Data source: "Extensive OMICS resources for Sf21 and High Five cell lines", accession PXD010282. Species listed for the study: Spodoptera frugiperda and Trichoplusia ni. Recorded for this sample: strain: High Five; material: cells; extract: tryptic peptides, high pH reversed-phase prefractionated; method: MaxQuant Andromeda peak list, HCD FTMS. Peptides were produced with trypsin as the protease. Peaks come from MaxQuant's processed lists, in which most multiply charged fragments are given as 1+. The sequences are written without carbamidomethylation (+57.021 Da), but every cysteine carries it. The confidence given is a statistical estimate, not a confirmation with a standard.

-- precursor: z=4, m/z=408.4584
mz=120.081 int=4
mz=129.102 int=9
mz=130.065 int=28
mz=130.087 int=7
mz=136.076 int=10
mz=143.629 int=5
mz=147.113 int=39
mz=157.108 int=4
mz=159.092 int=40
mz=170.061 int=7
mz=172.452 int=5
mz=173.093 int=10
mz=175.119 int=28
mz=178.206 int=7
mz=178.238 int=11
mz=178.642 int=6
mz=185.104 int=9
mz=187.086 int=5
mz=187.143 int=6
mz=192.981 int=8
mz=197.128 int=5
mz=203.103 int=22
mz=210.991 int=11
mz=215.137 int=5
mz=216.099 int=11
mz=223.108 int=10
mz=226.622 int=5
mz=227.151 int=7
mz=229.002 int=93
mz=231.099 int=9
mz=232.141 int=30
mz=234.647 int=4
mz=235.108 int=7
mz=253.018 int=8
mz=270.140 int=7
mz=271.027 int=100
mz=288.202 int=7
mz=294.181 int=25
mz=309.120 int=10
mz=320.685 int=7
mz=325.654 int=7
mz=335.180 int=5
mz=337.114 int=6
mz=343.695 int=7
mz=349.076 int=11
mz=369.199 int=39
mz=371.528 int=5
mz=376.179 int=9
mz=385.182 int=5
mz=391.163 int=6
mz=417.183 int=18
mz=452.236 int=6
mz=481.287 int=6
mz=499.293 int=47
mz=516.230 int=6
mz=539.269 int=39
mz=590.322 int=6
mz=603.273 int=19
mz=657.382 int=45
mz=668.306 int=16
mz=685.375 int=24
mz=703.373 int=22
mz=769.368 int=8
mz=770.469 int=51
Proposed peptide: RKVDWLTESM(ox)HGR, confident
PTMs: oxidation on M10
Molecular formula: C69H111N23O21S
Calculated monoisotopic mass: 1629.8046 Da
Error: -0.0 ppm
Share of listed intensity explained: 35%
Bond coverage: 8 of 12
Neutral mass: 1629.804 Da
Stretches of unproven order: R1-D4, T7-E8
Assignments:
mz=120.081 int=4 [?]
mz=129.102 int=9 [?]
mz=130.065 int=28 [?]
mz=130.087 int=7 [?]
mz=136.076 int=10 [?]
mz=143.629 int=5 [?]
mz=147.113 int=39 [?]
mz=157.108 int=4 [y1-H2O]
mz=159.092 int=40 [imm. W]
mz=170.061 int=7 [?]
mz=172.452 int=5 [?]
mz=173.093 int=10 [?]
mz=175.119 int=28 [y1]
mz=178.206 int=7 [?]
mz=178.238 int=11 [?]
mz=178.642 int=6 [?]
mz=185.104 int=9 [y3(2+)]
mz=187.086 int=5 [?]
mz=187.143 int=6 [?]
mz=192.981 int=8 [?]
mz=197.128 int=5 [?]
mz=203.103 int=22 [?]
mz=210.991 int=11 [?]
mz=215.137 int=5 [?]
mz=216.099 int=11 [?]
mz=223.108 int=10 [?]
mz=226.622 int=5 [?]
mz=227.151 int=7 [?]
mz=229.002 int=93 [?]
mz=231.099 int=9 [?]
mz=232.141 int=30 [y2]
mz=234.647 int=4 [?]
mz=235.108 int=7 [?]
mz=253.018 int=8 [?]
mz=270.140 int=7 [?]
mz=271.027 int=100 [?]
mz=288.202 int=7 [?]
mz=294.181 int=25 [?]
mz=309.120 int=10 [?]
mz=320.685 int=7 [?]
mz=325.654 int=7 [?]
mz=335.180 int=5 [?]
mz=337.114 int=6 [?]
mz=343.695 int=7 [?]
mz=349.076 int=11 [?]
mz=369.199 int=39 [y3]
mz=371.528 int=5 [?]
mz=376.179 int=9 [?]
mz=385.182 int=5 [y7-CH4SO(2+)]
mz=391.163 int=6 [?]
mz=417.183 int=18 [y7(2+)]
mz=452.236 int=6 [y4-CH4SO]
mz=481.287 int=6 [b4-H2O]
mz=499.293 int=47 [b4]
mz=516.230 int=6 [y4]
mz=539.269 int=39 [y5-CH4SO]
mz=590.322 int=6 [?]
mz=603.273 int=19 [y5]
mz=657.382 int=45 [a5]
mz=668.306 int=16 [?]
mz=685.375 int=24 [b5]
mz=703.373 int=22 [?]
mz=769.368 int=8 [?]
mz=770.469 int=51 [?]